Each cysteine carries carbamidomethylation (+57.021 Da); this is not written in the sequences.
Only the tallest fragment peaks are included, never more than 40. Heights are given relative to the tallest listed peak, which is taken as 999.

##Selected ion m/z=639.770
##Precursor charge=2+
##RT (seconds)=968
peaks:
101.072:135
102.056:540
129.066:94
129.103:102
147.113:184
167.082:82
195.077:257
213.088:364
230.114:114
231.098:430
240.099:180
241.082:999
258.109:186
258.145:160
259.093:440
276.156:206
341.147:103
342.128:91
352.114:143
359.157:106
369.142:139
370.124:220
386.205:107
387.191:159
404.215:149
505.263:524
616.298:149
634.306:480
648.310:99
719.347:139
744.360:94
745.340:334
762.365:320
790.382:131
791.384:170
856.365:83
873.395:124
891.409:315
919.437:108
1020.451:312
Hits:
1) EEEEQETQEK (confidence 0.99)
Chemical formula: C50H79N13O26 | Explained intensity: 79% | Neutral mass: 1277.525 Da | Order taken from the database: none
Identified fragments:
mz,ion
147.113,y1
276.156,y2
404.215,y3
505.263,y4
634.306,y5
762.365,y6
891.409,y7
1020.451,y8
259.093,b2
129.103,y1-H2O
258.145,y2-H2O
386.205,y3-H2O
387.191,y3-NH3
616.298,y5-H2O
744.360,y6-H2O
745.340,y6-NH3
873.395,y7-H2O
241.082,b2-H2O
370.124,b3-H2O
102.056,a1
231.098,a2
230.114,internal TQ
240.099,internal EQ-H2O
258.109,internal EQ
341.147,internal QET-H2O
359.157,internal QET
101.072,imm Q

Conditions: Species: Mus musculus. Sample details: material: whole brain; genotype: wild type (Grb2 fl/fl control). The sample was digested using trypsin. Fragmentation by HCD; spectra measured on Q Exactive Plus.